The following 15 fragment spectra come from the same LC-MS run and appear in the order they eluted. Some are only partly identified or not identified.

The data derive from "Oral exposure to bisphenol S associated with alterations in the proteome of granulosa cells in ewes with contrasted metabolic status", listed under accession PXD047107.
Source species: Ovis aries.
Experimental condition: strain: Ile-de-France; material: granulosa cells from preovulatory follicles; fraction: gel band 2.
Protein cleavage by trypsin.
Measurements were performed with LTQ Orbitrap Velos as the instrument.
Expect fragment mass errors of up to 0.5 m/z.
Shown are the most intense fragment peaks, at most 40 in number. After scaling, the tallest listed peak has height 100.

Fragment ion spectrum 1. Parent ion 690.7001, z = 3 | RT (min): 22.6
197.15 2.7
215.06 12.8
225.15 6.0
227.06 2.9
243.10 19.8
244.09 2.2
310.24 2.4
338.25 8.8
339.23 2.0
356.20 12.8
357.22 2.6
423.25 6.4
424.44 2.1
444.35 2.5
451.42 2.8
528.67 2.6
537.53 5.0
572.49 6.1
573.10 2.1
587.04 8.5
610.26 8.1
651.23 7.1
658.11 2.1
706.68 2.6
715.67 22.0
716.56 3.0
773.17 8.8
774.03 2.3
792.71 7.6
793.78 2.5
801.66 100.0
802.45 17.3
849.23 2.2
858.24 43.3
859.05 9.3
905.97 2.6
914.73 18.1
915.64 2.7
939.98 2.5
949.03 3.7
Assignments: 215.06 a2+; 225.15 b2-H2O+; 243.10 b2+; 338.25 b3-H2O+; 356.20 b3+; 357.22 b3+ 13C; 451.42 b4-H2O+; 537.53 y10++; 587.04 y11++; 610.26 y17+++; 715.67 y13++; 773.17 y14++; 801.66 y15++; 858.24 y16++; 914.73 y17++
Plausible peptides:
  ELLIGN[Deamidated]EKVSSGHATTTRR (tentative)

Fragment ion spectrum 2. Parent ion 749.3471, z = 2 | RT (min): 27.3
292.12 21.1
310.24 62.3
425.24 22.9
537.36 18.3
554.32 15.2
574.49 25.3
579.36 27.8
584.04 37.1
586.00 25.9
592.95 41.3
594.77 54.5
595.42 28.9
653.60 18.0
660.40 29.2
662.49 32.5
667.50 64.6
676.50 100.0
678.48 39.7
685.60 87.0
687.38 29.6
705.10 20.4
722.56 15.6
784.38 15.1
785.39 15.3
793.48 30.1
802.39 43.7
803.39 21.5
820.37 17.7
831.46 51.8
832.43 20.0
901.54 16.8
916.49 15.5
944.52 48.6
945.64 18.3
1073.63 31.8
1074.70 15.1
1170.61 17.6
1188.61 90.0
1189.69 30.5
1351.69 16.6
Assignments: 310.24 y2+; 425.24 y3+; 537.36 b9++ or y4-NH3+; 554.32 y4+; 579.36 b5+; 592.95 y9++; 594.77 b10++; 660.40 b6-H2O+; 667.50 y5+; 676.50 b11++; 678.48 b6+; 705.10 y11-H2O++; 820.37 y6+; 831.46 b7+; 832.43 b7+ 13C; 901.54 y7-H2O+; 916.49 a8+; 944.52 b8+; 945.64 b8+ 13C; 1073.63 b9+; 1074.70 b9+ 13C; 1170.61 b10-H2O+; 1188.61 b10+; 1189.69 b10+ 13C; 1351.69 b11+
Plausible peptides:
  ALEHKVDLEDYK plus a calcium ion in place of two protons (+37.947 Da), site not determined (good)

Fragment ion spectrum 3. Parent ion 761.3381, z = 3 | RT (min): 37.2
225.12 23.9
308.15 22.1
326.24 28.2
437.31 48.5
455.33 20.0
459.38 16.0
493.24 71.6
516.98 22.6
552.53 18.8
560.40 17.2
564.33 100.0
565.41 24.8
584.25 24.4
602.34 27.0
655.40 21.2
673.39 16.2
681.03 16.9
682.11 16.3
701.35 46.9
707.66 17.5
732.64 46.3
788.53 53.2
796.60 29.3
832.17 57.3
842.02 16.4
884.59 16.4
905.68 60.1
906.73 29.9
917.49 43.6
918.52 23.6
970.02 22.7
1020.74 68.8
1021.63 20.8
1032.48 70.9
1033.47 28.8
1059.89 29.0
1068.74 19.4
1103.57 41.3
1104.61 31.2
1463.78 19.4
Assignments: 225.12 b2-H2O+; 326.24 b3-H2O+; 455.33 b4-H2O+; 459.38 y8++; 493.24 y4+; 516.98 y9++; 552.53 y10++; 564.33 y5+; 565.41 y5+ 13C; 673.39 b6-H2O+; 681.03 y18+++; 701.35 y6+; 732.64 y13++; 788.53 y7+; 796.60 y14++; 832.17 y15++; 905.68 y16++; 917.49 y8+; 918.52 y8+ 13C; 970.02 y17++; 1020.74 y18++; 1032.48 y9+; 1033.47 y9+ 13C; 1068.74 b19++; 1103.57 y10+; 1104.61 y10+ 13C; 1463.78 y13+
Plausible peptides:
  ELTEFAKTC[Carbamidomethyl]VADESHAGC[Propionamide]DK (fair)

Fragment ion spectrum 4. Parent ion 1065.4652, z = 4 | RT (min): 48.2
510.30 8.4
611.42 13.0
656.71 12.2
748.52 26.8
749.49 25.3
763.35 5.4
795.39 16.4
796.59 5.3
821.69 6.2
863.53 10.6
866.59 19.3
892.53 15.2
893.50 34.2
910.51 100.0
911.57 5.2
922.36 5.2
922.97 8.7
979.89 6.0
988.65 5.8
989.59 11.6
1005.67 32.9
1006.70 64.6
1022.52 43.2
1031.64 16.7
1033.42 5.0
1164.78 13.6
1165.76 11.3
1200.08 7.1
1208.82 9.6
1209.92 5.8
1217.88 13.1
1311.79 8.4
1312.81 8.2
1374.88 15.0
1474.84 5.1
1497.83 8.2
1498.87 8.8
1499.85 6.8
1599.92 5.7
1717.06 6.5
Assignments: none made
Plausible peptides: no peptide assigned

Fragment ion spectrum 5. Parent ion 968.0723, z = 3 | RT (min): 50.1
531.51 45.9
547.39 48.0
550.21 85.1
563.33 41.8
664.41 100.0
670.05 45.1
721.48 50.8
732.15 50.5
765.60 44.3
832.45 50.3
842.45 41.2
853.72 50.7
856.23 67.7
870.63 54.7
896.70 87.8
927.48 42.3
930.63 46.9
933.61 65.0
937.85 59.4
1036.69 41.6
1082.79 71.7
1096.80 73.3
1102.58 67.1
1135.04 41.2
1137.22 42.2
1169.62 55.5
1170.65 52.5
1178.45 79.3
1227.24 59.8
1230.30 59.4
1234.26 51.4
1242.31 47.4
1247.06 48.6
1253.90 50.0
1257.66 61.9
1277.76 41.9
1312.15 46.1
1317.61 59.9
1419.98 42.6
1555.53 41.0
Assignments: 547.39 b5+; 664.41 y5+; 721.48 y6+; 842.45 b15++; 937.85 y15++; 1082.79 y9+; 1178.45 y20++; 1242.31 b22++; 1419.98 y12+
Plausible peptides:
  TC[Carbamidomethyl]VADESHAGC[Carbamidomethyl]EKSLHTLFGDELC[Carbamidomethyl]K, carrying a calcium ion in place of two protons (+37.947 Da) at an undetermined site (tentative)

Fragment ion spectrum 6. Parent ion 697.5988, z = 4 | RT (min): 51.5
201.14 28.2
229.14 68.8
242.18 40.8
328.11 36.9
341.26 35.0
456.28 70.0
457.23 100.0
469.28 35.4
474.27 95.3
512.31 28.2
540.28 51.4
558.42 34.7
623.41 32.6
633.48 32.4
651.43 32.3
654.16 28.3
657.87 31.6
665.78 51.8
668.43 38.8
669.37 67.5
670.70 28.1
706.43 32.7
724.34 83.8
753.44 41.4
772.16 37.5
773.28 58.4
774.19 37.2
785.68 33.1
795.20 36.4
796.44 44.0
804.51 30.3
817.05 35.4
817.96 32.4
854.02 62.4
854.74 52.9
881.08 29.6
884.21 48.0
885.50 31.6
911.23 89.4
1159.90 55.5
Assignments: 201.14 a2+ or y2-NH3+; 229.14 b2+; 456.28 y4-H2O+; 474.27 y4+; 724.34 y6+; 753.44 b7+; 804.51 y13++; 854.02 y14++; 881.08 b23+++; 911.23 y15++; 1159.90 y20++
Plausible peptides:
  VELKPGETLNVNFHLRTDPDQQAK and a calcium ion in place of two protons (+37.947 Da), position not fixed by the fragments (tentative)

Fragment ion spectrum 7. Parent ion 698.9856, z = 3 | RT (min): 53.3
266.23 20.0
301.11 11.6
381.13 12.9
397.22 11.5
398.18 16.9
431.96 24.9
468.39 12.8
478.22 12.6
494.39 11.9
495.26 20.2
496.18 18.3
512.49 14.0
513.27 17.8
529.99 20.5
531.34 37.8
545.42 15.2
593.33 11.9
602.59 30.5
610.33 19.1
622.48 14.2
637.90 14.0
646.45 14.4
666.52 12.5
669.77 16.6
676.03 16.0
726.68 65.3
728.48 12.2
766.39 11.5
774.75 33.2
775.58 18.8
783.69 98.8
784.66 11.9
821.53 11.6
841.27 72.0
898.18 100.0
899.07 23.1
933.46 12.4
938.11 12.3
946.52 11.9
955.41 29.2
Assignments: 301.11 b3+; 397.22 b4-H2O+; 398.18 b4-NH3+; 431.96 y7++; 513.27 b5-NH3+ or y4-H2O+; 531.34 y4+; 545.42 y9++; 602.59 y10++; 646.45 y5+; 676.03 y11++; 726.68 y12++; 783.69 y13++; 841.27 y14++; 898.18 y15++; 955.41 y16++
Plausible peptides:
  ANN[Deamidated]NDNTFNQVSEDLRSR (speculative)
  ANNNDNTFN[Deamidated]QVSEDLRSR (speculative)
  ANNNDN[Deamidated]TFNQVSEDLRSR (speculative)
  ANNN[Deamidated]DNTFNQVSEDLRSR (speculative)

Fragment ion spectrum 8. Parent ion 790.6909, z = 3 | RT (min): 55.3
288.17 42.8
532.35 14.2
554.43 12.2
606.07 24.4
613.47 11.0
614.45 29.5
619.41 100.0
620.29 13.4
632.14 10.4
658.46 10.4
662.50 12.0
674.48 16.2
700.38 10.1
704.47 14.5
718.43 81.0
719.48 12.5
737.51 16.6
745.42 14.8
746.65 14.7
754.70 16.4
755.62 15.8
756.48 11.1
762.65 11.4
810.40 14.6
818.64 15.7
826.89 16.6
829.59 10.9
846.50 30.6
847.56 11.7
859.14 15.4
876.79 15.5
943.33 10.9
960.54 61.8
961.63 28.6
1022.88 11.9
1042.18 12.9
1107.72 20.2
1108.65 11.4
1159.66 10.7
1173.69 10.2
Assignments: 288.17 y2+; 532.35 y4+; 554.43 y9++; 619.41 y5+; 620.29 y5+ 13C; 700.38 y6-H2O+; 704.47 b7+; 718.43 y6+; 826.89 b15++; 846.50 y7+; 847.56 y7+ 13C; 876.79 b16++; 960.54 y8+; 961.63 y8+ 13C; 1042.18 b19++; 1107.72 y9+; 1108.65 y9+ 13C
Plausible peptides:
  GDFAKANNN[Deamidated]DNTFNQVSEDLR (speculative)
  GDFAKANNNDN[Deamidated]TFNQVSEDLR (speculative)
  GDFAKANN[Deamidated]NDNTFNQVSEDLR (speculative)
  GDFAKAN[Deamidated]NNDNTFNQVSEDLR (speculative)

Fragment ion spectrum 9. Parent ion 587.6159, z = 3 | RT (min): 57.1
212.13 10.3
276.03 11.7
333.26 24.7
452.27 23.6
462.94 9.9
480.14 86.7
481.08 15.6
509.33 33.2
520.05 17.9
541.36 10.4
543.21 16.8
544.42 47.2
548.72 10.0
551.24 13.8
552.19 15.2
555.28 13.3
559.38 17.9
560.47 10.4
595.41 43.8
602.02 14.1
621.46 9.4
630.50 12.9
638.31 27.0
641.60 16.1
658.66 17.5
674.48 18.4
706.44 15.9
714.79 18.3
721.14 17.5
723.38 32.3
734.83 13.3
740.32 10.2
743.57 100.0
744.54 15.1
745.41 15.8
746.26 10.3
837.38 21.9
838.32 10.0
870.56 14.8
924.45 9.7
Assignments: 276.03 b2+; 333.26 y3+ or b3+; 462.94 b8++; 480.14 y4+; 481.08 y4+ 13C; 520.05 b9++; 541.36 b5-H2O+; 544.42 y9++; 559.38 b5+; 595.41 y5+; 602.02 y10++; 641.60 b11++; 658.66 y11++; 674.48 b6+; 714.79 b12++ or y12++; 723.38 y6+; 743.57 y13++; 837.38 y7+; 838.32 y7+ 13C; 924.45 b8+
Plausible peptides:
  M[Oxidation]KGLIDEVNQDFTGR and a sodium ion in place of a proton (+21.982 Da), position not fixed by the fragments (good)

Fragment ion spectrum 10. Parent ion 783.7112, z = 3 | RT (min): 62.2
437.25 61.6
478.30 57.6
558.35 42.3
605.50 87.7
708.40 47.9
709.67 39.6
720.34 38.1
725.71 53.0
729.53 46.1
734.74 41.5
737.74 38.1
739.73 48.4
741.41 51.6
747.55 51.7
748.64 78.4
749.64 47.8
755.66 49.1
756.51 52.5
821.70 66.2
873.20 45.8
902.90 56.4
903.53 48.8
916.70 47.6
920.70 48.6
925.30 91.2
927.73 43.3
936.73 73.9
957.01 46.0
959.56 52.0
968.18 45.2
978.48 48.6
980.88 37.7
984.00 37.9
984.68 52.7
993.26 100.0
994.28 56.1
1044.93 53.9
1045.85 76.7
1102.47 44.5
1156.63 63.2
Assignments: 478.30 b5+ or y13+++; 605.50 y5+; 708.40 b7+ or y19+++; 720.34 y6+; 821.70 y15++ or b8+; 873.20 b17++; 920.70 y8+; 936.73 y17++; 993.26 y18++; 1102.47 b21++
Plausible peptides:
  AVGHLDDLPGTLSDLSDLHAHK with a calcium ion in place of two protons (+37.947 Da); the site is not settled (tentative)

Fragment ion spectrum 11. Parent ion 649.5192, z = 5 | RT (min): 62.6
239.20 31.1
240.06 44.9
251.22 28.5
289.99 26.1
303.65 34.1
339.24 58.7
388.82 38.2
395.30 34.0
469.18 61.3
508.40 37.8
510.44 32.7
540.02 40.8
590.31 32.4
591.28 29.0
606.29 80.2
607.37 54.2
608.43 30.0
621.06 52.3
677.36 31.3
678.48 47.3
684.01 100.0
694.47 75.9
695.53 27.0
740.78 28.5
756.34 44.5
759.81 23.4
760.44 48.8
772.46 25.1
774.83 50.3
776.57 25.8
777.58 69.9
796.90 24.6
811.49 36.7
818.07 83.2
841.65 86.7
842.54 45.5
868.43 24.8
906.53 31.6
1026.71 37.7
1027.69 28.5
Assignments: 239.20 b2-H2O+; 395.30 y3+; 508.40 y4+; 606.29 b5-H2O+; 621.06 y16+++; 694.47 y6+; 695.53 y6+ 13C; 776.57 b7-H2O+; 818.07 b14++; 841.65 y7+; 842.54 y7+ 13C; 1026.71 y9+; 1027.69 y9+ 13C
Plausible peptides:
  QQTEHAVE[Methyl]GDC[Carbamidomethyl]DIHVLKQDGQFSVLFTK (speculative)
  QQTEHAVEGD[Methyl]C[Carbamidomethyl]DIHVLKQDGQFSVLFTK (speculative)
  QQTEHAVEGDC[Carbamidomethyl]D[Methyl]IHVLKQDGQFSVLFTK (speculative)

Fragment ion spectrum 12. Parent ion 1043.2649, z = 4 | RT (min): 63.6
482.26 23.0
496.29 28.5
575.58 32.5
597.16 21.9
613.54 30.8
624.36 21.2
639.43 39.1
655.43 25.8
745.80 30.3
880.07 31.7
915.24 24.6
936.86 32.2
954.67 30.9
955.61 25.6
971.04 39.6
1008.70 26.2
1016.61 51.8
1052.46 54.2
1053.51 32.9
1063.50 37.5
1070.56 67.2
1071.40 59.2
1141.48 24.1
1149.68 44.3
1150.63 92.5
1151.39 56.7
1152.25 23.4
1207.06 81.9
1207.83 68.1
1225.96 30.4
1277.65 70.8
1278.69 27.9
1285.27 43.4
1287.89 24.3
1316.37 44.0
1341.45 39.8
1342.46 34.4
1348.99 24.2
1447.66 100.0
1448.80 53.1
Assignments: 613.54 y10++; 624.36 b6+; 639.43 b12++; 880.07 b17++; 936.86 b18++; 1141.48 y19-H2O++ or y19-NH3++; 1207.06 y20++; 1225.96 y10+; 1277.65 b12+; 1278.69 b12+ 13C; 1341.45 y23++; 1447.66 y25++
Plausible peptides:
  KPPDADGC[Carbamidomethyl]LHADPDLGVLC[Propionamide]PTGC[Carbamidomethyl]QLQDTLVKQERPVR (speculative)

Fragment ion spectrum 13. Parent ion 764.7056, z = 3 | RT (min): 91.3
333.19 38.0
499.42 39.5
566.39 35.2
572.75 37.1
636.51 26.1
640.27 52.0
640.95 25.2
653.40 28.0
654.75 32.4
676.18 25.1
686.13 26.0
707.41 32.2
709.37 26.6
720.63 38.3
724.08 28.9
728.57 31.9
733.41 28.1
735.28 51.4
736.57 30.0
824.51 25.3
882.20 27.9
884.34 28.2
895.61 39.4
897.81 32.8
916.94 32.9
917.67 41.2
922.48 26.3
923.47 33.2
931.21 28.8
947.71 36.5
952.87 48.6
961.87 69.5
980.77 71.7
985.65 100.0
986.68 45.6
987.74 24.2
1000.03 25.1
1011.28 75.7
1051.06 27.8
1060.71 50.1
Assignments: 333.19 y2+; 572.75 b10++; 654.75 b11++; 824.51 b15++; 931.21 b17++; 961.87 y16++; 980.77 b18++; 985.65 y9+; 986.68 y9+ 13C; 1011.28 y17++; 1060.71 y18++
Plausible peptides:
  ATVVC[Carbamidomethyl]LISDFYPGSVNVVWK with a calcium ion in place of two protons (+37.947 Da) (unlocalised) (tentative)

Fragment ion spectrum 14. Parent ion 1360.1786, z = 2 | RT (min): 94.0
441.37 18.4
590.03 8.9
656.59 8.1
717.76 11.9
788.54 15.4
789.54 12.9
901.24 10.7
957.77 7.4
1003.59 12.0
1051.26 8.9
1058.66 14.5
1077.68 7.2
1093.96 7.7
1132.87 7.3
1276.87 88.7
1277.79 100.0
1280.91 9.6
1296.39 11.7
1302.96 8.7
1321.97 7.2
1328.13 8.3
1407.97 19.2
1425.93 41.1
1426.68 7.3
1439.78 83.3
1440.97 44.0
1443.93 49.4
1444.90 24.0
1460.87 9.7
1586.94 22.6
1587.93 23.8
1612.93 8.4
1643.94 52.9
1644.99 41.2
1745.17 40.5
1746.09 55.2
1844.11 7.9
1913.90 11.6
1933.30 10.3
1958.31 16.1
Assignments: 717.76 y5+; 788.54 y6+; 957.77 b9-H2O+; 1058.66 b10-H2O+; 1276.87 y10+; 1280.91 b12+; 1425.93 b13-H2O+; 1439.78 y11+; 1440.97 y11+ 13C; 1443.93 b13+; 1444.90 b13+ 13C; 1586.94 y12+; 1587.93 y12+ 13C; 1643.94 y13+; 1644.99 y13+ 13C; 1745.17 y14+; 1844.11 y15+; 1913.90 b17-H2O+
Plausible peptides:
  STLSVTC[Propionamide]LVTGFYPDYIAVEWQR (speculative)

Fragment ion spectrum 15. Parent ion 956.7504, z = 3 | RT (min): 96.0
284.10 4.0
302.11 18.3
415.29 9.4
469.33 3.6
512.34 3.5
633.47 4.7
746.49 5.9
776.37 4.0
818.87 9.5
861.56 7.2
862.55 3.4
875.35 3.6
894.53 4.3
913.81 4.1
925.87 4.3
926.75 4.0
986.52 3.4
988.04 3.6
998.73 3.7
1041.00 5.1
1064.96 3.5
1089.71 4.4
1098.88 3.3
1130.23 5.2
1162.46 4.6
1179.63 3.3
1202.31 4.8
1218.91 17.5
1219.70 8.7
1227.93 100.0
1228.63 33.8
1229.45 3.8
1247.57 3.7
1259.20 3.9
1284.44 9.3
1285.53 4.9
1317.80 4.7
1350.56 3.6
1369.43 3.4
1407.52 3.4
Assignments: 302.11 b3+; 415.29 b4+; 512.34 b5+; 633.47 y5+; 746.49 y6+; 776.37 b14++; 861.56 y7+; 862.55 y7+ 13C; 998.73 y17-H2O++; 1064.96 y18++; 1089.71 y9+; 1218.91 y21-H2O++; 1227.93 y21++; 1284.44 y22++; 1317.80 y11+; 1369.43 b24++
Plausible peptides:
  DGELPVEDDIDLSDVELDDLEKDEL + a calcium ion in place of two protons (+37.947 Da) (site open) (tentative)